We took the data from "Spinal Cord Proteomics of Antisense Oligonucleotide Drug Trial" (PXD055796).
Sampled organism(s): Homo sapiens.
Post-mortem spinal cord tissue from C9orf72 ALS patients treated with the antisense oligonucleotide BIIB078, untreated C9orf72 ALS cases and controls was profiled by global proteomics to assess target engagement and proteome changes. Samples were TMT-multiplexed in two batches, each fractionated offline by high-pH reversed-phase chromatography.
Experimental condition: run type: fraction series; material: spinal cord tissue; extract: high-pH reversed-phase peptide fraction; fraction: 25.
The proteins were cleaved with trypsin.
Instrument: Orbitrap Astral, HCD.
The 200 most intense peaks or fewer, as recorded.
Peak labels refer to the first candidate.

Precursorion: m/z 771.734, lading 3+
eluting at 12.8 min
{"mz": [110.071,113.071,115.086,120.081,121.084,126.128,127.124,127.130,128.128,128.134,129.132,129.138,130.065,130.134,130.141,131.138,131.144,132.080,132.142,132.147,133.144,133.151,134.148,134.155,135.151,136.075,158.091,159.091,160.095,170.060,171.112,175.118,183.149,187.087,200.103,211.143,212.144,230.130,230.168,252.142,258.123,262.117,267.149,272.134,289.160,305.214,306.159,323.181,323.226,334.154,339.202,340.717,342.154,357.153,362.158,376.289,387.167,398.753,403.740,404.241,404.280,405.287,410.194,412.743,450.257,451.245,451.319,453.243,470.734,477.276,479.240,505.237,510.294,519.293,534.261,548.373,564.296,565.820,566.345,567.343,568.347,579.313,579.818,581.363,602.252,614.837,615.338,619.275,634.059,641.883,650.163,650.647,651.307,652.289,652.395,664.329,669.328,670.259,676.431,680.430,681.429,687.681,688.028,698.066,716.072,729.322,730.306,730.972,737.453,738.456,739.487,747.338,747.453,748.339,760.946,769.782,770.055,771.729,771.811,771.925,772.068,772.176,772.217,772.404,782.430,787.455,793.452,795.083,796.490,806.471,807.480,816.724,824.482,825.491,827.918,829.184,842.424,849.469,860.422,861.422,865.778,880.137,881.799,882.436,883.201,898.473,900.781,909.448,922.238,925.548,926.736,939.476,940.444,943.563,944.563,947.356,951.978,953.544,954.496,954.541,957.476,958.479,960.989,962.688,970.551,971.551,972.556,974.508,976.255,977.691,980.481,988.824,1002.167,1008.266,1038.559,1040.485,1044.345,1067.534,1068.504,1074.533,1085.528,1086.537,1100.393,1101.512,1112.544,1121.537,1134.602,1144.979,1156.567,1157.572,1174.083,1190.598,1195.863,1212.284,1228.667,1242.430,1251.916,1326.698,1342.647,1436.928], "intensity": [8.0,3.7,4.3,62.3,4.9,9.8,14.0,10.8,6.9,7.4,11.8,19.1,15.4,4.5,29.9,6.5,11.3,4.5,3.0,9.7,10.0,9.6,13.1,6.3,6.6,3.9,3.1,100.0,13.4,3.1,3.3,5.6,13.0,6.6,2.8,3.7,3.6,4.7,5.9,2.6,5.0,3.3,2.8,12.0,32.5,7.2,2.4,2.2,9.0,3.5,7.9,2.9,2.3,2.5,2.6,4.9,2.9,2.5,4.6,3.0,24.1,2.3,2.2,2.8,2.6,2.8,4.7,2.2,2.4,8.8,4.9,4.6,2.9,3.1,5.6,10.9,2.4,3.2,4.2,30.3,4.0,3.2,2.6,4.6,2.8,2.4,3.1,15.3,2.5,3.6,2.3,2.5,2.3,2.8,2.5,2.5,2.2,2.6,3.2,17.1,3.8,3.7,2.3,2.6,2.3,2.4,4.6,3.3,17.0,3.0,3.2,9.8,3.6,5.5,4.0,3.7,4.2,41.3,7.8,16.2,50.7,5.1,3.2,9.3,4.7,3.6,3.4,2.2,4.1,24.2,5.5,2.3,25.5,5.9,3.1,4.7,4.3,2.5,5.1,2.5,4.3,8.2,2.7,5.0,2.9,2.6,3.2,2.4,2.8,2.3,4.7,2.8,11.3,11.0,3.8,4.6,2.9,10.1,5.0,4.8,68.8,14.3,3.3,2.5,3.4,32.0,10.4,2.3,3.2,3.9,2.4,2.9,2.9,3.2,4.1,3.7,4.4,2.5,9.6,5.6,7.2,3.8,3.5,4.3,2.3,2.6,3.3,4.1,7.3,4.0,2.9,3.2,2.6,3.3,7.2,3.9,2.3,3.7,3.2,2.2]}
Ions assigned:
y1	175.12
y2	289.16
y4	505.24
y5	619.28
y6	747.34
y7	860.42
y8	957.48
y8(2+)	479.24
y9	1085.53
y10	1156.57
y11	1342.65
b1	404.28
b2	567.34
b3	680.43
b4	737.45
b5	824.48
b6	971.55
b8	1228.67
y1-NH3	158.09
y2-NH3	272.13
y3-NH3	387.17
y5-NH3	602.25
y6-H2O	729.32
y6-NH3	730.31
y7-H2O	842.42
y8-H2O	939.48
y8-NH3	940.44
y8-NH3(2+)	470.73
y9-H2O	1067.53
y9-NH3	1068.50
y9-H2O(2+)	534.26
b5-H2O	806.47
b6-H2O	953.54
a1	376.29
a5	796.49
parent(3+)	771.73
internal IG	171.11
internal PL-CO	183.15
internal AQ	200.10
internal PL	211.14
internal WA-CO	230.13
internal WA	258.12
internal FW-CO	306.16
internal FW	334.15
internal QPL	339.20
internal PLQN	453.24
imm. F	120.08
imm. Y	136.08
imm. W	159.09
cleaved tag	305.21
reporter	126.13
reporter	127.12
reporter	127.13
reporter	128.13
reporter	128.13
reporter	129.13
reporter	129.14
reporter	130.13
reporter	130.14
reporter	131.14
reporter	131.14
reporter	132.14
reporter	132.15
reporter	133.14
reporter	133.15
reporter	134.15
reporter	134.16
reporter	135.15
imm. F+i	121.08
imm. W+i	160.10
b1+i	405.29
b2+i	568.35
b3+i	681.43
b4+i	738.46
y6+i	748.34
parent(3+)+i	772.07
parent(3+)+2i	772.40
b5-H2O+i	807.48
b5+i	825.49
y7+i	861.42
b6-H2O+i	954.54
y8+i	958.48
b6+i	972.56
y9+i	1086.54
y10+i	1157.57
Candidate: [TMTpro]-VYIGSFWAQPLQNTDNR (0.99)
Elemental formula: C99[13C]7H158N26[15N]2O30; Theoretical neutral mass: 2312.1874 Da; Explained intensity: 70%; Bond coverage: 15 of 16; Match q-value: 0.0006; Source protein: EH domain-containing protein 4 (EHD4, Q9H223); Species: Homo sapiens; Order not shown by the fragments: T14-D15